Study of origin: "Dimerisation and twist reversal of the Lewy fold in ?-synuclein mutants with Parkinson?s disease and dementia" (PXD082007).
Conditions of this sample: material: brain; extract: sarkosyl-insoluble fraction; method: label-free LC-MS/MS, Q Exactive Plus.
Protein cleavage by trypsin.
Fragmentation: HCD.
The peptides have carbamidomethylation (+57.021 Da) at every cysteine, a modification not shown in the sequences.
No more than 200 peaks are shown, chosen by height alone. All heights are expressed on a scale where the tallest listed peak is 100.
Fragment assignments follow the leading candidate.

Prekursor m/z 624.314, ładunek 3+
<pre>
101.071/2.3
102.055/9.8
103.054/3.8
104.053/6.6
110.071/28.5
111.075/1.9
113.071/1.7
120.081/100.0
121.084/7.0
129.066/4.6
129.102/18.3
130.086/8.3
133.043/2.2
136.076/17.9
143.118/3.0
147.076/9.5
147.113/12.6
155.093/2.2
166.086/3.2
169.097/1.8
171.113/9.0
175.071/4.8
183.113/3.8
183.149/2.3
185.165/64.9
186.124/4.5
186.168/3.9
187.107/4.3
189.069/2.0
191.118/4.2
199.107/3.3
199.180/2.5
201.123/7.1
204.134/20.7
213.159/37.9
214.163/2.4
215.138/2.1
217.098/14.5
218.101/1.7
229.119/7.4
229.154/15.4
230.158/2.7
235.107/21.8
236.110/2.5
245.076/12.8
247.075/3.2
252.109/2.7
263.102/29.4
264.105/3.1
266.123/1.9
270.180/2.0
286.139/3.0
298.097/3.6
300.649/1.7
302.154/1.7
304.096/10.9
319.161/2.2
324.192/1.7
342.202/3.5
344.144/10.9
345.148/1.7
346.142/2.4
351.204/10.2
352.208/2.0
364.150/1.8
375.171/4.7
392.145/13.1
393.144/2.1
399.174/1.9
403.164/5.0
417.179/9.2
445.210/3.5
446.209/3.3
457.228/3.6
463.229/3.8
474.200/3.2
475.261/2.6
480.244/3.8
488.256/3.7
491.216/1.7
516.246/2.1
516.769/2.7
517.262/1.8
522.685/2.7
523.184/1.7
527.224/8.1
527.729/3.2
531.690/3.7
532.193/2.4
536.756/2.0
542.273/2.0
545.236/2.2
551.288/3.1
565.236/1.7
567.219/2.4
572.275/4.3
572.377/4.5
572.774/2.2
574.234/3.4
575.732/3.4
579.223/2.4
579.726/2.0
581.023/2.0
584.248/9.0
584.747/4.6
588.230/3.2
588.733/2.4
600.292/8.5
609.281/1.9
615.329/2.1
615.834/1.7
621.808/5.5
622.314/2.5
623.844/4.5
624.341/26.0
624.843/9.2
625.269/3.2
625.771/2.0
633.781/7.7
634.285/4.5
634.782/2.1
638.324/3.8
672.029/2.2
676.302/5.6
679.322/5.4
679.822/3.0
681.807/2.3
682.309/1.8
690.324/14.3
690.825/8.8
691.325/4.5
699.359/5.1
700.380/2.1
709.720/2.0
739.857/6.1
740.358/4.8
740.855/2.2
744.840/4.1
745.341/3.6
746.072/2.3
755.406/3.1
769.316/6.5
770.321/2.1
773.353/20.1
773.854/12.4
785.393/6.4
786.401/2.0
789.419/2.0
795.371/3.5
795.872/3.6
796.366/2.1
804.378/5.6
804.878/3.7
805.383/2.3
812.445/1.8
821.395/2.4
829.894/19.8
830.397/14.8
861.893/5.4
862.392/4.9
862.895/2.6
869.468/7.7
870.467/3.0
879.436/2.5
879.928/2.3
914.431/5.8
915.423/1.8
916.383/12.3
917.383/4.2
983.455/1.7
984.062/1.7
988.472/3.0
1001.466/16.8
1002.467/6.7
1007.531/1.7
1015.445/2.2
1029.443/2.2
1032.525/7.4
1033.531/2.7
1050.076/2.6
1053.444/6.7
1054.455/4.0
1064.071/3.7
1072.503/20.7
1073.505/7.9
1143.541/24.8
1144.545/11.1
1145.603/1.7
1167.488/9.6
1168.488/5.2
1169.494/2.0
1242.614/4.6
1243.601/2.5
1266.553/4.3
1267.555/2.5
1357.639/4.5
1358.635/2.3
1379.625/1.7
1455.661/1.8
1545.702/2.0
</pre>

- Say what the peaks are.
  102.055 → Imm-E
104.053 → Imm-M
120.081 → Imm-F
121.084 → Imm-F M+1
129.102 → y1-H2O
130.086 → y1-NH3
136.076 → Imm-Y
143.118 → int(IG-CO)
147.113 → y1
171.113 → int(IG)
185.165 → a2
186.124 → y2-H2O
186.168 → a2 M+1
187.107 → y2-NH3
189.069 → int(GM)
204.134 → y2
213.159 → b2
214.163 → b2 M+1
247.075 → int(MD)
270.180 → int(VIG)
286.139 → int(DVA)
302.154 → int(IGM)
304.096 → int(GMD)
319.161 → y3
346.142 → int(MDV)
364.150 → int(SEF)
403.164 → int(GMDV)
417.179 → int(IGMD)
475.261 → y4
536.756 → y9++
572.275 → y10++
572.774 → y10++ M+1
621.808 → y11++
622.314 → y11++ M+1
638.324 → y5
679.322 → y12++
679.822 → y12++ M+1
744.840 → y13++
745.341 → y13++ M+1
773.353 → y14++
773.854 → y14++ M+1
785.393 → y6
786.401 → y6 M+1
829.894 → y15++
830.397 → y15++ M+1
879.436 → y16++
914.431 → y7
983.455 → y8-H2O
1001.466 → y8
1002.467 → y8 M+1
1072.503 → y9
1073.505 → y9 M+1
1143.541 → y10
1144.545 → y10 M+1
1242.614 → y11
1357.639 → y12
1358.635 → y12 M+1
1545.702 → y14

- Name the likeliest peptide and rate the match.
  IVIGMDVAASEFYRDGK
P(correct): 99%

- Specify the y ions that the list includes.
  y1, y2, y3, y4, y5, y6, y7, y8, y9, y10, y11, y12, y13, y14, y15 and y16.

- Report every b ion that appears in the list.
  b2.

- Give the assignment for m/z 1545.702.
  The ion y14 accounts for m/z 1545.702: the last 14 residues (GMDVAASEFYRDGK), charge 1+.